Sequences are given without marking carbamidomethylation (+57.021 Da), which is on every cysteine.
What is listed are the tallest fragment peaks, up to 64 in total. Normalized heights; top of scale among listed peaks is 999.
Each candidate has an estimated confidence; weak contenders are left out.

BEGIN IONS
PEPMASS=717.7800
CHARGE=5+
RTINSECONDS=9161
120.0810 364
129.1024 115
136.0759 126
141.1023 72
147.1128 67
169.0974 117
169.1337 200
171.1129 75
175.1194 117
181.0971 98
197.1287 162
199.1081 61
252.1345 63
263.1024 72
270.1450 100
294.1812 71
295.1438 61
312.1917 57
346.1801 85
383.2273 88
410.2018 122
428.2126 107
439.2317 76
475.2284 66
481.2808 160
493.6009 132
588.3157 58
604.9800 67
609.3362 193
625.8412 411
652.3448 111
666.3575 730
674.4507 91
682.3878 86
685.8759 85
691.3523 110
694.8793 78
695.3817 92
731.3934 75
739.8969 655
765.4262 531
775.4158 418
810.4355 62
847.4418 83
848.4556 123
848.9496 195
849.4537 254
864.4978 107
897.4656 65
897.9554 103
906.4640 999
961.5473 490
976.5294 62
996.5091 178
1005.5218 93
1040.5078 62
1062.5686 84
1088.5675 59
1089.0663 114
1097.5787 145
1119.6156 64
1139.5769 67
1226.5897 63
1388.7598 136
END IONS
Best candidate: (carb)-KKRPIHLSFDVDGLDPSFTPATGTPVVGGLTYR (0.90)
Mods: carbamylation on the N-terminus
Explained intensity: 35%
Observed mass: 3583.864 Da
Residues the ladder does not order: K1-T19, P20-T22, G23-T24, G29-L30, T31-Y32
Peak identities: 175.1194 [y1+], 439.2317 [y3+], 609.3362 [y5+], 666.3575 [y6+], 765.4262 [y7+], 864.4978 [y8+], 961.5473 [y9+], 481.2808 [y9++], 1119.6156 [y11+], 1388.7598 [y14+], 694.8793 [y14++], 685.8759 [y14-H2O++], 252.1345 [int TPA-H2O], 270.1450 [int TPA], 428.2126 [int PATGT], 120.0810 [Imm-F], 136.0759 [Imm-Y], 695.3817 [y14++ 13C]

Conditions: Taxon: Homo sapiens. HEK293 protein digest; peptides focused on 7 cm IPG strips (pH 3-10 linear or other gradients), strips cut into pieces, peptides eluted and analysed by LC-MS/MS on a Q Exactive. Recorded for this sample: run type: fraction series; strain: HEK293; material: cells; dose: 250 µg peptide; fraction: 05. Protein digestion was performed with trypsin. Fragmentation method: HCD.